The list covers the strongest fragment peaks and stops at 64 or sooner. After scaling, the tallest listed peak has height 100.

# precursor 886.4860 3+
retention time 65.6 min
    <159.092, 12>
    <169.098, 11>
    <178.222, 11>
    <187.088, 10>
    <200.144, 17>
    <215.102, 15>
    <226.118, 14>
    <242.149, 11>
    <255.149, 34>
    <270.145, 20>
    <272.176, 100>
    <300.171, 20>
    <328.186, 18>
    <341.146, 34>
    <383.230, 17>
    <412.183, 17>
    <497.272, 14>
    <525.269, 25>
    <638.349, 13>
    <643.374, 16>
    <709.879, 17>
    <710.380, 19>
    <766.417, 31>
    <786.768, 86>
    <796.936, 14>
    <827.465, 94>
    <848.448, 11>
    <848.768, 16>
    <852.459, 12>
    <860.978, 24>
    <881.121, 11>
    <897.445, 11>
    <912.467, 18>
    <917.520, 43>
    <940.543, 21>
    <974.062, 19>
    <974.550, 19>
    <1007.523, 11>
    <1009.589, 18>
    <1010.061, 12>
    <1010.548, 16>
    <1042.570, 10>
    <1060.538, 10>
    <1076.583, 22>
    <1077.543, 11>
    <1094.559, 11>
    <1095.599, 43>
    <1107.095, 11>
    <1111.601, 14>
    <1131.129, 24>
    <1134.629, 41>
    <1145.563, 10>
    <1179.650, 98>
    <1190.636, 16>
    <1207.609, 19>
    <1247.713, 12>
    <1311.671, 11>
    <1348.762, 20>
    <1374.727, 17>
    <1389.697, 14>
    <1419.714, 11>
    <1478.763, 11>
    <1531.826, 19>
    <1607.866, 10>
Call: WLPAGDALLQMITIH(cam)LPSPVTAQK (highly likely, 90%)
Mods: carbamidomethylation on H15 | Precursor mass error: -1.8 ppm | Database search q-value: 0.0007 | Taxon: Homo sapiens | Precursor neutral mass: 2656.436 Da
Labelled peaks: a2 at 272.176 | y22²⁺ at 1179.650 | y8 at 827.465 | y22³⁺ at 786.768 | y20²⁺ at 1095.599 | y16²⁺ at 917.520 | y10 at 1134.629 | internal PAGD at 341.146 | internal PAGDAL at 525.269 | y15²⁺ at 860.978 | y21²⁺ at 1131.129 | y9 at 940.543 | b2 at 300.171 | y12 at 1348.762 | y17²⁺ at 974.062 | internal PAGDA at 412.183 | y6 at 643.374 | internal PVTAQ at 497.272 | internal PAG at 226.118 | Imm-W at 159.092 | y11 at 1247.713 | y15-NH3²⁺ at 852.459 | internal LQ at 242.149 | internal PA at 169.098

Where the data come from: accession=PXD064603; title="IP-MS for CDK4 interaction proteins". The sample was taken from Homo sapiens. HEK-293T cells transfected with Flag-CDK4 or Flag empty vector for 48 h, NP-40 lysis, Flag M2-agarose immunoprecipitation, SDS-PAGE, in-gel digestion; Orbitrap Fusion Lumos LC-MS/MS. Sample conditions: strain: HEK-293T; material: cells; genotype: Flag-CDK4 overexpression; treatment: anti-Flag immunoprecipitation; time: 48 h after transfection; extract: Flag M2-agarose pull-down, SDS-PAGE. The enzyme used for digestion was trypsin. These are HCD spectra acquired on Orbitrap Fusion Lumos.